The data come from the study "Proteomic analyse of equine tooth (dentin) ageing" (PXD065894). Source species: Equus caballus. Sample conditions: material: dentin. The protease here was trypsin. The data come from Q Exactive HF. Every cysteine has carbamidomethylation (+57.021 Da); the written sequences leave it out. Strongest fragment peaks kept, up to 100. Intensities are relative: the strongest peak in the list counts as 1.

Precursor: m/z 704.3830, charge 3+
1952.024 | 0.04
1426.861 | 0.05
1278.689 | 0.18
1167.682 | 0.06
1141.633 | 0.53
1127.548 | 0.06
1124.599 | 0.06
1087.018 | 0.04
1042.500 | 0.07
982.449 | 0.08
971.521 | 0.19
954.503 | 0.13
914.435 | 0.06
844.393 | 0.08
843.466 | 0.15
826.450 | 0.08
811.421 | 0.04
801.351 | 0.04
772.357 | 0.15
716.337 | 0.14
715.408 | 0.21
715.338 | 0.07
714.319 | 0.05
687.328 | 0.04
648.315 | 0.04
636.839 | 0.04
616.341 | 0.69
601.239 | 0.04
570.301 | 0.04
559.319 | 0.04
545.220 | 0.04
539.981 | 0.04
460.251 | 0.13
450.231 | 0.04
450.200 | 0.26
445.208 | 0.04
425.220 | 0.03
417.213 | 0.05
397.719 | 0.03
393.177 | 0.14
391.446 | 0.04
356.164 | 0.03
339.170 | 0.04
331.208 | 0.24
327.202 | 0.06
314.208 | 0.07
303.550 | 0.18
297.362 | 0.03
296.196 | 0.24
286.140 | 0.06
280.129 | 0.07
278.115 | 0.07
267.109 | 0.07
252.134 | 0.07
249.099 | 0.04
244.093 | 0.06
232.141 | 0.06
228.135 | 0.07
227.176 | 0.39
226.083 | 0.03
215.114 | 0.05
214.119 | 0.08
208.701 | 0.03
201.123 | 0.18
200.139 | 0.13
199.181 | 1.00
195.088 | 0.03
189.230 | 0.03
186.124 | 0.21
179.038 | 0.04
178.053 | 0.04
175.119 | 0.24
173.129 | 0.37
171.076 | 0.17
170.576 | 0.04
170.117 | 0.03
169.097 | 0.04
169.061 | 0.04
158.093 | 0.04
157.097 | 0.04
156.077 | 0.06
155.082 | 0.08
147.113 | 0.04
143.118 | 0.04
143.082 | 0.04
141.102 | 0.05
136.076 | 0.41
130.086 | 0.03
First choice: LLSIYNEHGIQQVGVEVGR [very high, 99%]
Theoretical neutral mass: 2110.1171 Da | Precursor error: +4.8 ppm | Explained intensity: 64% | Bond coverage: 13 of 18 | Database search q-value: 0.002 | Protein match: Collagen type XI alpha 1 chain (COL11A1, A0A5F5PZG0) | Organism: Equus caballus | Measured neutral mass: 2110.127 Da | Specificity: one end was not made by the enzyme
Annotation: immonium Y = 136.076, int(VG) = 157.097, y(1)-NH3 = 158.093, int(LS-CO) = 173.129, y(1) = 175.119, int(HG) = 195.088, a(2) = 199.181, int(QV-CO) = 200.139, int(LS) = 201.123, y(2)-NH3 = 215.114, int(NE-H2O) = 226.083, b(2) = 227.176, int(QV) = 228.135, y(2) = 232.141, int(NE) = 244.093, int(EH-H2O) = 249.099, int(EH) = 267.109, int(YN) = 278.115, int(GVE) = 286.140, b(3)-H2O = 296.196, b(3) = 314.208, y(3) = 331.208, y(4) = 460.251, y(5) = 559.319, y(6) = 616.341, y(7) = 715.408, b(15)++ = 826.450, y(8) = 843.466, y(9)-NH3 = 954.503, y(9) = 971.521, y(11)-NH3 = 1124.599, y(11) = 1141.633, y(12) = 1278.689